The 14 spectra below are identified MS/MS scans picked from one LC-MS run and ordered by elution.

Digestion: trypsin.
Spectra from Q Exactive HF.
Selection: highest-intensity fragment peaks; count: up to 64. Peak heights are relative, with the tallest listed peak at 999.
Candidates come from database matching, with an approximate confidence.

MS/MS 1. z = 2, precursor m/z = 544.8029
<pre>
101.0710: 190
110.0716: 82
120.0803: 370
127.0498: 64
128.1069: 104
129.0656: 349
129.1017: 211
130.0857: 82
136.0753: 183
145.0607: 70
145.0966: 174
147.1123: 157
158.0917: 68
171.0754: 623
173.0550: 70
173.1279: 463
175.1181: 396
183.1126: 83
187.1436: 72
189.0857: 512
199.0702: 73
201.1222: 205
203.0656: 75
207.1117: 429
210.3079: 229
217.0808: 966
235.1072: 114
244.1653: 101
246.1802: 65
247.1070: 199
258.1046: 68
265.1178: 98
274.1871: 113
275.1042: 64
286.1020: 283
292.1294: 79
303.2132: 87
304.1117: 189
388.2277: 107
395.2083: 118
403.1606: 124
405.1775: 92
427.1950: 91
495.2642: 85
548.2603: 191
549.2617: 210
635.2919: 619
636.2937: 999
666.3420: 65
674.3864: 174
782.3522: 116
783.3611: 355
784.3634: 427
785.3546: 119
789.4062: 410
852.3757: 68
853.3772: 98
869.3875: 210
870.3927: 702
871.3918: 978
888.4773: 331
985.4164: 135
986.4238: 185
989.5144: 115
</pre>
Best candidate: VTVDEIEKR
Estimated probability: 99%
Monoisotopic mass: 1087.5873 Da; Order taken from the database: E5-E7
Annotation: [(158.0917, "y1-NH3"), (173.1279, "a2"), (175.1181, "y1"), (183.1126, "b2-H2O"), (201.1222, "b2"), (303.2132, "y2"), (395.2083, "y6^2+"), (495.2642, "y8^2+"), (674.3864, "y5"), (789.4062, "y6"), (888.4773, "y7"), (989.5144, "y8")]

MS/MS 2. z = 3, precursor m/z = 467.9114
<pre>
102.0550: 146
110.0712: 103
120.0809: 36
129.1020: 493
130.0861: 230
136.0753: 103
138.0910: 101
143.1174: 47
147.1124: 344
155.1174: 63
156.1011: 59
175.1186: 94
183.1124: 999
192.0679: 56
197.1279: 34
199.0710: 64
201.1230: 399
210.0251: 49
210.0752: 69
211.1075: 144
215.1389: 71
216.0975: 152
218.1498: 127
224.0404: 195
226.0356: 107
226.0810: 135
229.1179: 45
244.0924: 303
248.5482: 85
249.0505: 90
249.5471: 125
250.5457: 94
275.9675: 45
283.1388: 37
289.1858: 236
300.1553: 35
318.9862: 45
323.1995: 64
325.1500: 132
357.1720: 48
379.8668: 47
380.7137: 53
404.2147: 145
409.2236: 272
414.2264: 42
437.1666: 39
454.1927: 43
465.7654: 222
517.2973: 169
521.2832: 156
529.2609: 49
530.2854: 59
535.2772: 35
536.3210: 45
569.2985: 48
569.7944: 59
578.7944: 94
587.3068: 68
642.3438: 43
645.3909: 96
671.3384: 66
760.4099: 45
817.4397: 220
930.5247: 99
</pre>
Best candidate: EVNELGDKLDAAK
Estimated probability: 99%
Monoisotopic mass: 1400.7147 Da; Order taken from the database: E1-V2
Annotation: [(102.0550, "a1"), (129.1020, "y1-H2O"), (130.0861, "y1-NH3"), (147.1124, "y1"), (201.1230, "a2"), (211.1075, "b2-H2O"), (216.0975, "int. NE-CO"), (218.1498, "y2"), (226.0810, "int. NE-H2O"), (229.1179, "b2"), (244.0924, "int. NE"), (289.1858, "y3"), (300.1553, "int. ELG"), (323.1995, "y6^2+"), (325.1500, "b3-H2O"), (380.7137, "y7^2+"), (404.2147, "y4"), (409.2236, "y8^2+"), (454.1927, "b4-H2O"), (465.7654, "y9^2+"), (517.2973, "y5"), (521.2832, "y10-H2O^2+"), (530.2854, "y10^2+"), (578.7944, "y11-NH3^2+"), (587.3068, "y11^2+"), (645.3909, "y6"), (817.4397, "y8"), (930.5247, "y9")]

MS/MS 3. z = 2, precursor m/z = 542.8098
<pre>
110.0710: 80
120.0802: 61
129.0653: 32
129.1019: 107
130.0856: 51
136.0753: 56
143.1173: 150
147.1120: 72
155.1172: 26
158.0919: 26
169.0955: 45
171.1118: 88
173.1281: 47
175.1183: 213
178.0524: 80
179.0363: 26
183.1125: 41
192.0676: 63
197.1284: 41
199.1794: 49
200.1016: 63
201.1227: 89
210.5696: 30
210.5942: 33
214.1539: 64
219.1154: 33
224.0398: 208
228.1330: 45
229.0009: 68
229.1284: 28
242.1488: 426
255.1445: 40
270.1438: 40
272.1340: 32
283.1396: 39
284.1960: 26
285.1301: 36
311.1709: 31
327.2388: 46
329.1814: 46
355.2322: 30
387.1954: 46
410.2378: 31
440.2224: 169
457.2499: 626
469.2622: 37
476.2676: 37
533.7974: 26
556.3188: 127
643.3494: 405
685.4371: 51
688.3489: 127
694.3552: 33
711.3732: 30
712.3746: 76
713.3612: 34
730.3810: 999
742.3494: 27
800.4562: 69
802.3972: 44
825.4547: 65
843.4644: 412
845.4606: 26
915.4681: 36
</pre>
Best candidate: AGILSSVPANR
Estimated probability: 99%
Monoisotopic mass: 1083.6037 Da; Order taken from the database: A1-G2, P8-N10
Annotation: [(129.0653, "b2"), (143.1173, "int. GI-CO"), (158.0919, "y1-NH3"), (169.0955, "int. PA"), (171.1118, "int. GI"), (173.1281, "int. LS-CO"), (175.1183, "y1"), (183.1125, "int. LS-H2O"), (197.1284, "int. VP"), (201.1227, "int. LS"), (214.1539, "a3"), (242.1488, "b3"), (272.1340, "y2-NH3"), (283.1396, "int. PAN"), (284.1960, "int. GIL"), (327.2388, "a4"), (355.2322, "b4"), (440.2224, "y4-NH3"), (457.2499, "y4"), (533.7974, "p-H2O^2+"), (556.3188, "y5"), (643.3494, "y6"), (712.3746, "y7-H2O"), (713.3612, "y7-NH3"), (730.3810, "y7"), (825.4547, "y8-H2O"), (843.4644, "y8")]

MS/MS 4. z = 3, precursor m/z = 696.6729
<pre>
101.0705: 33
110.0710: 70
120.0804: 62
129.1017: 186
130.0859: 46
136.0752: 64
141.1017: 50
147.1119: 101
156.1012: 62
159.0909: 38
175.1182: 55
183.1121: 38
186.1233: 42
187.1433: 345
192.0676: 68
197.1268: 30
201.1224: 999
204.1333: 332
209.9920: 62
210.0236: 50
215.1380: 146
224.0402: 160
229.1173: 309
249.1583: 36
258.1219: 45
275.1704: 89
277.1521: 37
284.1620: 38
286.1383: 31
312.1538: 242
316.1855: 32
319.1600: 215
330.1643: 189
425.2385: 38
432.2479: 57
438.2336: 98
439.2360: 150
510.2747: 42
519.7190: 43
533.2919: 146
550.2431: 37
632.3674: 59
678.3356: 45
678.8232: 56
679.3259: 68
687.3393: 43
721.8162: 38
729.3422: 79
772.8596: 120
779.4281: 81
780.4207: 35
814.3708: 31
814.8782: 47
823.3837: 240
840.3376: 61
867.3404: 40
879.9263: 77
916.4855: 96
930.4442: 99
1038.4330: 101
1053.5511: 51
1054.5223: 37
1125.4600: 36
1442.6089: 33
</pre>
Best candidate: DITLTSTC[+71.0371]EHHFVTIDGK
Estimated probability: 90%
Annotation: [(110.0710, "H immonium"), (120.0804, "F immonium"), (129.1017, "y1-H2O"), (130.0859, "y1-NH3"), (147.1119, "y1"), (186.1233, "y2-H2O"), (187.1433, "int. IT-CO"), (197.1268, "int. IT-H2O"), (201.1224, "a2"), (204.1333, "y2"), (215.1380, "int. IT"), (229.1173, "b2"), (286.1383, "int. IDG"), (312.1538, "b3-H2O"), (316.1855, "int. TLT"), (319.1600, "y3"), (330.1643, "b3"), (425.2385, "b4-H2O"), (432.2479, "y4"), (533.2919, "y5"), (632.3674, "y6"), (678.8232, "y11^2+"), (679.3259, "y11^2+ isotope"), (729.3422, "y12^2+"), (772.8596, "y13^2+"), (779.4281, "y7"), (814.3708, "y14-H2O^2+"), (814.8782, "y14-NH3^2+"), (823.3837, "y14^2+"), (879.9263, "y15^2+"), (916.4855, "y8"), (930.4442, "y16^2+"), (1053.5511, "y9")]

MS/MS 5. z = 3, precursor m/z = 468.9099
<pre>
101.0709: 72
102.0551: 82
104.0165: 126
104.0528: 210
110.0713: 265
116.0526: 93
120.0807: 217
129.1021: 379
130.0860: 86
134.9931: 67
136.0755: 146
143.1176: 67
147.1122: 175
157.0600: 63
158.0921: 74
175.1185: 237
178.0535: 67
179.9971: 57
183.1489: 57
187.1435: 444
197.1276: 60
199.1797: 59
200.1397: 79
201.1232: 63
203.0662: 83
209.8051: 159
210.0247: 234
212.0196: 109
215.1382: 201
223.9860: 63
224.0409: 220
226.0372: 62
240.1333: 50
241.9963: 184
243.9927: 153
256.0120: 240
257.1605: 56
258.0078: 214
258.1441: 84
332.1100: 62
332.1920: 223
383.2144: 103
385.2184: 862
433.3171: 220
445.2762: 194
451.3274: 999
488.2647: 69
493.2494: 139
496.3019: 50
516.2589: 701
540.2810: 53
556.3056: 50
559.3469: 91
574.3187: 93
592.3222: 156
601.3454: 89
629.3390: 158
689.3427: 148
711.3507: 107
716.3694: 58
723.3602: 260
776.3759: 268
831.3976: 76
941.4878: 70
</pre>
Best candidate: RLDMLSDELGQK
Estimated probability: 99%
Monoisotopic mass: 1403.7079 Da; Order taken from the database: R1-D3, G10-Q11
Annotation: [(101.0709, "Q immonium"), (102.0551, "E immonium"), (104.0528, "M immonium"), (129.1021, "y1-H2O"), (130.0860, "y1-NH3"), (147.1122, "y1"), (257.1605, "y2-H2O"), (258.1441, "y2-NH3"), (332.1100, "int. SDE"), (332.1920, "y3"), (385.2184, "b3"), (445.2762, "y4"), (488.2647, "a4"), (516.2589, "b4"), (556.3056, "y5-H2O"), (574.3187, "y5"), (601.3454, "a5"), (629.3390, "b5"), (689.3427, "y6"), (716.3694, "b6"), (776.3759, "y7"), (831.3976, "b7")]

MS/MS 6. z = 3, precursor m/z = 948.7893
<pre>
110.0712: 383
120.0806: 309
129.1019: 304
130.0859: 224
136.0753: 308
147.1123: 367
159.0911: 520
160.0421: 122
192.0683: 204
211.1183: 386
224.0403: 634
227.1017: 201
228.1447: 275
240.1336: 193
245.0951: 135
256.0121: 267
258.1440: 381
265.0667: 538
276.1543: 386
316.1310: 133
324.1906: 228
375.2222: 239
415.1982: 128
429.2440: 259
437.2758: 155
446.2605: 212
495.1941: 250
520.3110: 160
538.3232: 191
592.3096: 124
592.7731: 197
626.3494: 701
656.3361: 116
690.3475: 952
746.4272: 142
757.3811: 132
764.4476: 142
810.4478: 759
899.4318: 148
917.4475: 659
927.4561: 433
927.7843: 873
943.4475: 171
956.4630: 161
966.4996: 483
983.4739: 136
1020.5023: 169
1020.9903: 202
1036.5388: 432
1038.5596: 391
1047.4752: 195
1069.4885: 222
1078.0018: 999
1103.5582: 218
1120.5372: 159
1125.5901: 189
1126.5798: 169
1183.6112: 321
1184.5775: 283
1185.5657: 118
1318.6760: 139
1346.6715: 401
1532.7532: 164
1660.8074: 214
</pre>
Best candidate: ARPAALTEPEFYWQHNQDPM[+15.9949]AVEK
Estimated probability: 99%
Monoisotopic mass: 2843.3337 Da; Order taken from the database: A1-R2, P3-E8, P9-E10, Q17-D18, P19-M20
Annotation: [(110.0712, "H immonium"), (120.0806, "F immonium"), (129.1019, "y1-H2O"), (130.0859, "y1-NH3"), (136.0753, "Y immonium"), (147.1123, "y1"), (159.0911, "W immonium"), (211.1183, "b2-NH3"), (227.1017, "int. EP"), (228.1447, "b2"), (240.1336, "int. PAA"), (245.0951, "int. PM[+15.9949]"), (258.1440, "y2-H2O"), (276.1543, "y2"), (316.1310, "int. PM[+15.9949]A"), (375.2222, "y3"), (415.1982, "int. PM[+15.9949]AV"), (446.2605, "y4"), (495.1941, "int. HNQD"), (592.3096, "b11^2+"), (592.7731, "y10^2+"), (626.3494, "y6-CH4SO"), (690.3475, "y6"), (810.4478, "b8"), (899.4318, "b15^2+"), (927.4561, "p-CH4SO^3+"), (927.7843, "p-CH4SO^3+ isotope"), (956.4630, "b16^2+"), (983.4739, "y9-CH4SO"), (1036.5388, "b10"), (1047.4752, "y9"), (1069.4885, "b18-NH3^2+"), (1078.0018, "b18^2+"), (1120.5372, "y10-CH4SO"), (1183.6112, "b11"), (1318.6760, "a12"), (1346.6715, "b12"), (1532.7532, "b13"), (1660.8074, "b14")]

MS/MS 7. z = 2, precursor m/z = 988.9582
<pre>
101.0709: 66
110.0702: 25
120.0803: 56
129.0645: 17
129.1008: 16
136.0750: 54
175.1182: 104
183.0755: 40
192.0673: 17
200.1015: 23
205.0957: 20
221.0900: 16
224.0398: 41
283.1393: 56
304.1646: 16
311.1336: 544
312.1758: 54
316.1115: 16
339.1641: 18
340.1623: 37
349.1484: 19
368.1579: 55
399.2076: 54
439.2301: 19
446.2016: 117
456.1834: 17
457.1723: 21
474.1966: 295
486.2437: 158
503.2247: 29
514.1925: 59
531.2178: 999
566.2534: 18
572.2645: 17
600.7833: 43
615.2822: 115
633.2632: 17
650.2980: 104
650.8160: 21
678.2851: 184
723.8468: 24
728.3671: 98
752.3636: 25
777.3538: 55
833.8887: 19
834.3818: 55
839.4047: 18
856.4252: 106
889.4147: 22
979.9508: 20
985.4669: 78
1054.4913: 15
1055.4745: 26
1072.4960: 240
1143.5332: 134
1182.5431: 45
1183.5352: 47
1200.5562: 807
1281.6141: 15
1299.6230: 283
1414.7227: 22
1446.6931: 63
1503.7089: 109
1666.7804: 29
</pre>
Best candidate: [-17.0265]-QAQYGFVGASEQLESSHR
Estimated probability: 99%
Monoisotopic mass: 1975.9024 Da; Order taken from the database: Q1-A2
Annotation: [(101.0709, "Q immonium"), (110.0702, "H immonium"), (120.0803, "F immonium"), (129.0645, "int. GA"), (136.0750, "Y immonium"), (175.1182, "y1"), (183.0755, "b2"), (200.1015, "int. AQ"), (205.0957, "int. GF"), (221.0900, "int. YG"), (283.1393, "a3"), (304.1646, "int. GFV"), (311.1336, "b3"), (312.1758, "y2"), (349.1484, "int. QYG"), (368.1579, "int. YGF"), (399.2076, "y3"), (446.2016, "a4"), (456.1834, "b4-H2O"), (457.1723, "b4-NH3"), (474.1966, "b4"), (486.2437, "y4"), (503.2247, "a5"), (514.1925, "b5-NH3"), (531.2178, "b5"), (572.2645, "y10^2+"), (600.7833, "y11^2+"), (615.2822, "y5"), (678.2851, "b6"), (723.8468, "y13^2+"), (728.3671, "y6"), (752.3636, "y14^2+"), (777.3538, "b7"), (833.8887, "y15^2+"), (834.3818, "b8"), (839.4047, "y7-NH3"), (856.4252, "y7"), (889.4147, "y16-NH3^2+"), (979.9508, "p-H2O^2+"), (985.4669, "y8"), (1054.4913, "y9-H2O"), (1055.4745, "y9-NH3"), (1072.4960, "y9"), (1143.5332, "y10"), (1182.5431, "y11-H2O"), (1183.5352, "y11-NH3"), (1200.5562, "y11"), (1281.6141, "y12-H2O"), (1299.6230, "y12"), (1446.6931, "y13"), (1503.7089, "y14"), (1666.7804, "y15")]

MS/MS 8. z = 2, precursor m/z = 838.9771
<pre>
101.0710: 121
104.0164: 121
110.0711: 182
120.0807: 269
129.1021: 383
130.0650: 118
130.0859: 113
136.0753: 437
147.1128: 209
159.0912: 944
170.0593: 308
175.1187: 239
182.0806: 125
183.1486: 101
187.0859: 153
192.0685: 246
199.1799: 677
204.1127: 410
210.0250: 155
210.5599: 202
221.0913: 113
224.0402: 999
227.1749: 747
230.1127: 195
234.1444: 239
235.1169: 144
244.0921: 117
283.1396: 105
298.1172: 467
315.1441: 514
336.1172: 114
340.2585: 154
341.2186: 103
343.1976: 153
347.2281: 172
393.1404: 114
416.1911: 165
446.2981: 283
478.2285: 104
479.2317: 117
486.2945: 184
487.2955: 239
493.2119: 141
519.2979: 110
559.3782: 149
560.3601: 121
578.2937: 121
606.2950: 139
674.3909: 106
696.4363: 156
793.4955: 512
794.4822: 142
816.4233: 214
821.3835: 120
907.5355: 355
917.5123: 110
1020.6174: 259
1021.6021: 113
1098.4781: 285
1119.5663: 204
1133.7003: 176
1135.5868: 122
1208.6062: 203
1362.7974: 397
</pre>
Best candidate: WQTQLINPHIVLSK
Estimated probability: 99%
Monoisotopic mass: 1675.9410 Da; Order taken from the database: W1-Q2
Annotation: [(101.0710, "Q immonium"), (110.0711, "H immonium"), (129.1021, "y1-H2O"), (130.0859, "y1-NH3"), (147.1128, "y1"), (159.0912, "W immonium"), (234.1444, "y2"), (298.1172, "b2-NH3"), (315.1441, "b2"), (341.2186, "int. LIN"), (343.1976, "int. TQL"), (347.2281, "y3"), (416.1911, "b3"), (446.2981, "y4"), (559.3782, "y5"), (696.4363, "y6"), (793.4955, "y7"), (907.5355, "y8"), (1020.6174, "y9"), (1133.7003, "y10"), (1362.7974, "y12")]

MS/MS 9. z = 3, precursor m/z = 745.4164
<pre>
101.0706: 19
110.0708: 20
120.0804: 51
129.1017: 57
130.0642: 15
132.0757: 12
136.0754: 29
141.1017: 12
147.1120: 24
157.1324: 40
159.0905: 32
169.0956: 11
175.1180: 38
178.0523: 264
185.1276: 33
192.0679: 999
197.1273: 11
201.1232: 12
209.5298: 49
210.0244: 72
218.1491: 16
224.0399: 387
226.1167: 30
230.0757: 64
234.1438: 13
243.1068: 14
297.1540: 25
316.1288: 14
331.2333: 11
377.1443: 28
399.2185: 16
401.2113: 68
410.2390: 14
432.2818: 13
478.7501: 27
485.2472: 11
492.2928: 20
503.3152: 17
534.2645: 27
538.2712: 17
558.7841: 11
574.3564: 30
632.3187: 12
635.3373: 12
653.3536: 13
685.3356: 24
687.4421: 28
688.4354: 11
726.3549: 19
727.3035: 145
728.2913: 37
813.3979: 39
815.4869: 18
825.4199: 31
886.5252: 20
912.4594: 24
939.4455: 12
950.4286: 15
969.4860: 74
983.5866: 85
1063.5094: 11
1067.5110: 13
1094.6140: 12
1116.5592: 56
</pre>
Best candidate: LAPQKDWAVNQPAQLAATLAK
Estimated probability: 90%
Monoisotopic mass: 2233.2219 Da; Order taken from the database: L1-A2, P3-Q4, K5-D6, W7-Q11
Annotation: [(101.0706, "Q immonium"), (129.1017, "y1-H2O"), (147.1120, "y1"), (157.1324, "a2"), (159.0905, "W immonium"), (185.1276, "b2"), (201.1232, "y2-NH3"), (218.1491, "y2"), (331.2333, "y3"), (410.2390, "b4"), (432.2818, "y4"), (492.2928, "y10^2+"), (503.3152, "y5"), (574.3564, "y6"), (653.3536, "b6"), (687.4421, "y7"), (815.4869, "y8"), (886.5252, "y9"), (983.5866, "y10"), (1094.6140, "y11-NH3")]

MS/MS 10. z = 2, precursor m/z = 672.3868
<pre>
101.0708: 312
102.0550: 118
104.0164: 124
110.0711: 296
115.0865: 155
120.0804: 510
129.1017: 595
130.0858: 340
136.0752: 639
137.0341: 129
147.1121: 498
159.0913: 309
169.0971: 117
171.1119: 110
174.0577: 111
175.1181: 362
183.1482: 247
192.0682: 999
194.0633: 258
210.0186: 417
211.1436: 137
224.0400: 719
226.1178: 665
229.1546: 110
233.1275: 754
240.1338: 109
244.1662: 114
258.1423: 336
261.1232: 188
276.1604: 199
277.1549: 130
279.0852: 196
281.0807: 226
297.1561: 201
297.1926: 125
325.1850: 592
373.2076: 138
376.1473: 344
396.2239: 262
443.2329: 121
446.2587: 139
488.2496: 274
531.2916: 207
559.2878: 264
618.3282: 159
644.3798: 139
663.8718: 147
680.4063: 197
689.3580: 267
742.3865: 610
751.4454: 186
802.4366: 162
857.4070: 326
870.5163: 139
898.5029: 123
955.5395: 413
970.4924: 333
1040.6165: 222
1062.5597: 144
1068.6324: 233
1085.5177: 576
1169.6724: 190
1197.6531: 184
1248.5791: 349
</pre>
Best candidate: RLPIAEAFGLEK
Estimated probability: 99%
Monoisotopic mass: 1342.7609 Da; Order taken from the database: R1-E6
Annotation: [(102.0550, "E immonium"), (120.0804, "F immonium"), (129.1017, "y1-H2O"), (130.0858, "y1-NH3"), (147.1121, "y1"), (258.1423, "y2-H2O"), (276.1604, "y2"), (446.2587, "y4"), (663.8718, "p-NH3^2+"), (680.4063, "b6"), (751.4454, "b7"), (870.5163, "a8"), (898.5029, "b8"), (955.5395, "b9"), (1040.6165, "a10"), (1068.6324, "b10"), (1169.6724, "y11-H2O"), (1197.6531, "b11")]

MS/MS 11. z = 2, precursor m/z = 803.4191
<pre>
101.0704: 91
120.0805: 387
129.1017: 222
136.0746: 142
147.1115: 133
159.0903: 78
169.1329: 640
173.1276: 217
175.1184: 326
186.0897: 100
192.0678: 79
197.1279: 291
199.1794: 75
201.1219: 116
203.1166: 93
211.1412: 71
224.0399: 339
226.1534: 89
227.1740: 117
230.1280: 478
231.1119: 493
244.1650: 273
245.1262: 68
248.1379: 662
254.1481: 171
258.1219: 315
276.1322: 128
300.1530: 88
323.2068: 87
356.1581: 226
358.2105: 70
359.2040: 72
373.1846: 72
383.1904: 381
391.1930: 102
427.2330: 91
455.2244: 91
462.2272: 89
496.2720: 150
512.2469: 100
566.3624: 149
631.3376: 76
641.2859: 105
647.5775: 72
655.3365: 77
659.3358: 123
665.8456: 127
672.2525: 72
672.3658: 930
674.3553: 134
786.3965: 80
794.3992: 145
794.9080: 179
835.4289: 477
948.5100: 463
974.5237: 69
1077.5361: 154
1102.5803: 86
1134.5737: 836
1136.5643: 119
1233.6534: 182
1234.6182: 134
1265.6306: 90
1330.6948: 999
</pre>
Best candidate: QFPVGELYPLASER
Estimated probability: 99%
Monoisotopic mass: 1604.8199 Da; Order taken from the database: Q1-F2, G5-E6, P9-L10, S12-E13
Annotation: [(101.0704, "a1"), (120.0805, "F immonium"), (136.0746, "Y immonium"), (169.1329, "int. PV-CO"), (175.1184, "y1"), (197.1279, "int. PV"), (211.1412, "int. PL"), (245.1262, "int. FP"), (248.1379, "a2"), (254.1481, "int. PVG"), (258.1219, "b2-H2O"), (276.1322, "b2"), (300.1530, "int. GEL"), (356.1581, "b3-NH3"), (373.1846, "b3"), (383.1904, "int. PVGE"), (391.1930, "y3"), (455.2244, "b4-NH3"), (462.2272, "y4"), (496.2720, "int. PVGEL"), (512.2469, "b5-NH3"), (641.2859, "b6-NH3"), (655.3365, "y6-NH3"), (659.3358, "int. PVGELY"), (665.8456, "y12^2+"), (672.3658, "y6"), (794.3992, "p-H2O^2+"), (794.9080, "p-NH3^2+"), (835.4289, "y7"), (948.5100, "y8"), (1134.5737, "y10"), (1233.6534, "y11"), (1330.6948, "y12")]

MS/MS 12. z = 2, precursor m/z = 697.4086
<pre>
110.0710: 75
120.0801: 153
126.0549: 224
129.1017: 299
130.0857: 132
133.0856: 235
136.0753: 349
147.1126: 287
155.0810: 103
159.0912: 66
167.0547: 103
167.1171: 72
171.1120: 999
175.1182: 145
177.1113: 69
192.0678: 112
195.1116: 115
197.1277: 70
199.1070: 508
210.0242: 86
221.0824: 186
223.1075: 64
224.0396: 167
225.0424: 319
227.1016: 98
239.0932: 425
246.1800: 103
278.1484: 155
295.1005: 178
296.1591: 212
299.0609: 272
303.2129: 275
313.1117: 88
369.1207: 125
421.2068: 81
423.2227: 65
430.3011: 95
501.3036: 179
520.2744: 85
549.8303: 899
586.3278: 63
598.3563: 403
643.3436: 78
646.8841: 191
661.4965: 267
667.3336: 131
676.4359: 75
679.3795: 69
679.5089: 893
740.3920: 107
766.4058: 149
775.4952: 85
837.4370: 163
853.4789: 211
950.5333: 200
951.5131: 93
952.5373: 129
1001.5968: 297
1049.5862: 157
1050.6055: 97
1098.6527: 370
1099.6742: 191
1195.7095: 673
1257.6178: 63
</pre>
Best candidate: TPPPPEVFVALVK
Estimated probability: 99%
Monoisotopic mass: 1392.8017 Da; Order taken from the database: P5-V7, F8-V9, A10-L11
Annotation: [(120.0801, "F immonium"), (129.1017, "y1-H2O"), (130.0857, "y1-NH3"), (147.1126, "y1"), (167.1171, "int. PP-CO"), (171.1120, "a2"), (195.1116, "int. PP"), (199.1070, "b2"), (227.1016, "int. PE"), (246.1800, "y2"), (278.1484, "b3-H2O"), (296.1591, "b3"), (421.2068, "int. PPPE"), (423.2227, "int. PPEV"), (430.3011, "y4"), (501.3036, "y9^2+"), (520.2744, "int. PPPEV"), (549.8303, "y10^2+"), (598.3563, "y11^2+"), (643.3436, "int. PEVFVA"), (646.8841, "y12^2+"), (676.4359, "y6"), (1001.5968, "y9"), (1098.6527, "y10"), (1195.7095, "y11")]

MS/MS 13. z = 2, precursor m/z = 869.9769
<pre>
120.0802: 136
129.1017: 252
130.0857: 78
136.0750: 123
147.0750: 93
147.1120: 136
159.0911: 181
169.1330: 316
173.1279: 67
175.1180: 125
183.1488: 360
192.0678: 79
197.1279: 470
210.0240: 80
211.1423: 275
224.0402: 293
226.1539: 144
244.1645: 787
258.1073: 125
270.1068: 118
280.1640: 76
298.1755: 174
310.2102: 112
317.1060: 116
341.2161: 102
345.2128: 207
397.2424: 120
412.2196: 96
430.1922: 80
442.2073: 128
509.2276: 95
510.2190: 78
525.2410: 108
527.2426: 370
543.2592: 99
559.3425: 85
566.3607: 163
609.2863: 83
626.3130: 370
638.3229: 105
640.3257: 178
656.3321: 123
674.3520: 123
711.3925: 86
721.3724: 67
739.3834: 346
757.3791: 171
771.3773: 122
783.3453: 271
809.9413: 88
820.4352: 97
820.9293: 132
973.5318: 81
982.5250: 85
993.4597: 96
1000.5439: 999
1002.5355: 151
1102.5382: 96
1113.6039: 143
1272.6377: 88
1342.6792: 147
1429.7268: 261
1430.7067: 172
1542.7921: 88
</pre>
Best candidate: VPLSNDIPSWATLTPK
Estimated probability: 90%
Monoisotopic mass: 1737.9301 Da; Order taken from the database: N5-D6, P8-A11, T12-L13
Annotation: [(129.1017, "y1-H2O"), (130.0857, "y1-NH3"), (147.1120, "y1"), (159.0911, "W immonium"), (169.1330, "a2"), (183.1488, "int. PL-CO"), (197.1279, "b2"), (211.1423, "int. PL"), (226.1539, "y2-H2O"), (244.1645, "y2"), (280.1640, "int. PLS-H2O"), (298.1755, "int. PLS"), (310.2102, "b3"), (317.1060, "int. SND"), (345.2128, "y3"), (397.2424, "b4"), (412.2196, "int. PLSN"), (430.1922, "int. LSND"), (442.2073, "int. PSWA"), (527.2426, "int. PLSND"), (559.3425, "y5"), (609.2863, "b6-NH3"), (626.3130, "b6"), (640.3257, "int. PLSNDI"), (820.4352, "y15^2+"), (982.5250, "y9-H2O"), (1000.5439, "y9"), (1429.7268, "y13")]

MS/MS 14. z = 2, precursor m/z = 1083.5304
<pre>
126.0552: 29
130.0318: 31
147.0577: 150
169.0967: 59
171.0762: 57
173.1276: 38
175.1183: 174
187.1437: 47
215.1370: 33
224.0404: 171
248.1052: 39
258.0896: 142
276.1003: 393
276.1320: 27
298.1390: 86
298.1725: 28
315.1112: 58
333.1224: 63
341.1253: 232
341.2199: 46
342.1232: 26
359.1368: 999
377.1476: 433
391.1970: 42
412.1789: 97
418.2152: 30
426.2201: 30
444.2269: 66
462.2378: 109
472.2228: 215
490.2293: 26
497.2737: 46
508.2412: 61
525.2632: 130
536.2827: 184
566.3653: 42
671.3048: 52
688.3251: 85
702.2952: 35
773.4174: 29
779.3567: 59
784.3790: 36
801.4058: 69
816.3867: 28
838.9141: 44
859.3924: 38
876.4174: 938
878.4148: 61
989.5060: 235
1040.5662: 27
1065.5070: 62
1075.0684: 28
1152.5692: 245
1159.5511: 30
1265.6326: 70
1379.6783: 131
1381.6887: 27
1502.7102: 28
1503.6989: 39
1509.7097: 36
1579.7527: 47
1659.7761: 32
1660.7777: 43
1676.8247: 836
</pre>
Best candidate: C[+71.0371]TTIPAENLYLPGADFVDR
Estimated probability: 90%
Annotation: [(147.0577, "a1"), (169.0967, "int. PA"), (175.1183, "y1"), (187.1437, "int. TI-CO"), (215.1370, "int. TI"), (248.1052, "a2"), (258.0896, "b2-H2O"), (276.1003, "b2"), (298.1390, "int. PAE"), (359.1368, "b3-H2O"), (377.1476, "b3"), (391.1970, "int. NLY"), (412.1789, "int. PAEN"), (462.2378, "a4"), (472.2228, "b4-H2O"), (490.2293, "b4"), (525.2632, "int. PAENL"), (536.2827, "y4"), (688.3251, "int. PAENLY"), (779.3567, "y7"), (838.9141, "y15^2+"), (859.3924, "y8-NH3"), (876.4174, "y8"), (989.5060, "y9"), (1152.5692, "y10"), (1159.5511, "b10-H2O"), (1265.6326, "y11"), (1379.6783, "y12"), (1579.7527, "y14"), (1659.7761, "y15-NH3"), (1660.7777, "y15-NH3 isotope"), (1676.8247, "y15")]